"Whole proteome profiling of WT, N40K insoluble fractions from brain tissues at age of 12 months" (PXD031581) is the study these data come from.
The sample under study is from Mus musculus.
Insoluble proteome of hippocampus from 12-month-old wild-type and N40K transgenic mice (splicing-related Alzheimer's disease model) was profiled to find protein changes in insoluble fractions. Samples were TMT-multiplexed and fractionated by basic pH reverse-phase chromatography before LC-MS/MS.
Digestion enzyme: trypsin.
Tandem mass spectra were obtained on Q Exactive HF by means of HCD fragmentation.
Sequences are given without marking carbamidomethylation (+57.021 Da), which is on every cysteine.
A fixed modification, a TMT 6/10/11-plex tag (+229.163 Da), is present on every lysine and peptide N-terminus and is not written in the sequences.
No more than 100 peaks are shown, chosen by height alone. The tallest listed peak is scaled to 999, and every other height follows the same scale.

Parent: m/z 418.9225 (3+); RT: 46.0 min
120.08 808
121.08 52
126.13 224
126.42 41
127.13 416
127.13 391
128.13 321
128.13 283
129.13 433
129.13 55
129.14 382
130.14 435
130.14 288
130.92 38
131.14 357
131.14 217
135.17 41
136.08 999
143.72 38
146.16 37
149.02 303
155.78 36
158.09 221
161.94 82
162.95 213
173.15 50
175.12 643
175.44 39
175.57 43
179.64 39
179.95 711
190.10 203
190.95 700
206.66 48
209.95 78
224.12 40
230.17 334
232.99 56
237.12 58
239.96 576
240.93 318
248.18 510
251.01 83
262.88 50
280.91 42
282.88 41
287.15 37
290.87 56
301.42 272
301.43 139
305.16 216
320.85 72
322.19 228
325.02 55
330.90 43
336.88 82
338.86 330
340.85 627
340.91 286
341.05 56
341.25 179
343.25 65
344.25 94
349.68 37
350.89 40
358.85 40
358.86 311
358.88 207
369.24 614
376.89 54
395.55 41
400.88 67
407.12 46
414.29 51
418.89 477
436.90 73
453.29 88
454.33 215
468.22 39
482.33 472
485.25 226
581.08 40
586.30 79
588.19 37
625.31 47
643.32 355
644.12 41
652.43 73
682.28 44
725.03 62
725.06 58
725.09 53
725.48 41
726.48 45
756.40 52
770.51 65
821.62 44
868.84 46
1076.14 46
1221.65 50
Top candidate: RLLGTYFR
Chance of being right: 0.99
Alternatives: none in contention
PTMs: only the fixed ones; Chemical formula: C56[13C]4H96N15[15N]O13; Backbone bonds with an ion: 6 of 7; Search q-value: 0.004; Protein: Dedicator of cytokinesis protein 9 (Dock9, Q8BIK4); Residues the ladder does not order: R1-L2
What each peak is:
mz,ion
120.08,immonium F
121.08,immonium F M+1
126.13,tag reporter
127.13,tag reporter
127.13,tag reporter
128.13,tag reporter
128.13,tag reporter
129.13,tag reporter
129.13,tag reporter
129.14,tag reporter
130.14,tag reporter
130.14,tag reporter
131.14,tag reporter
131.14,tag reporter
136.08,immonium Y
158.09,y(1)-NH3+
175.12,y(1)+
230.17,intact tag
305.16,y(2)-NH3+
322.19,y(2)+
468.22,y(3)-NH3+
482.33,b(2)-NH3+
485.25,y(3)+
586.30,y(4)+
625.31,y(5)-H2O+
643.32,y(5)+
652.43,b(4)-NH3+
756.40,y(6)+
770.51,b(5)+